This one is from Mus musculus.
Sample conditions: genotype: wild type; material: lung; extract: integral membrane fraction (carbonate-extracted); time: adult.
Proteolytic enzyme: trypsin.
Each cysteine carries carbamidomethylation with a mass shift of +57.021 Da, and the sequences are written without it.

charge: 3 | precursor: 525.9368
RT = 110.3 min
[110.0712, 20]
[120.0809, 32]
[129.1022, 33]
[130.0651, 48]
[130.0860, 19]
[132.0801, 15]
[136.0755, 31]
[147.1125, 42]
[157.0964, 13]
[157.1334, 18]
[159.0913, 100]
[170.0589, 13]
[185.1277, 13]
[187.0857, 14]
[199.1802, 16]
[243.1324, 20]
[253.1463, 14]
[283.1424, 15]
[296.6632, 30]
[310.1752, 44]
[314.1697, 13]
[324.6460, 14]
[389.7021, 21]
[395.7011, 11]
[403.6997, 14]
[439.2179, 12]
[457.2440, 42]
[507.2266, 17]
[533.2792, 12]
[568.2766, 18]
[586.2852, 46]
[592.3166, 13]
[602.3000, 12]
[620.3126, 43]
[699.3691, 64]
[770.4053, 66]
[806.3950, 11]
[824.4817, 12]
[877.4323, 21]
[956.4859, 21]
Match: SPQHGLWALEFYK 99%
Error: +0.3 ppm; Intensity explained: 79%; Bonds covered: 8 of 12; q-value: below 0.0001; Organism: Mus musculus; Residues the ladder does not order: S1-G5
Fragment ions:
m/z 159.09: immonium W
m/z 770.41: y6
m/z 699.37: y5
m/z 586.29: y4
m/z 310.18: y2
m/z 620.31: b6
m/z 147.11: y1
m/z 457.24: y3
m/z 129.10: y1-H2O
m/z 120.08: immonium F
m/z 136.08: immonium Y
m/z 877.43: b8
m/z 956.49: y7
m/z 243.13: int LE
m/z 110.07: immonium H
m/z 130.09: y1-NH3
m/z 157.13: int AL-CO
m/z 568.28: y4-H2O
m/z 507.23: b5
m/z 403.70: b7++
m/z 592.32: a6
m/z 157.10: a2
m/z 185.13: int AL
m/z 314.17: int ALE
m/z 439.22: b8++
m/z 602.30: b6-H2O
m/z 533.28: int PQHGL
m/z 806.40: b7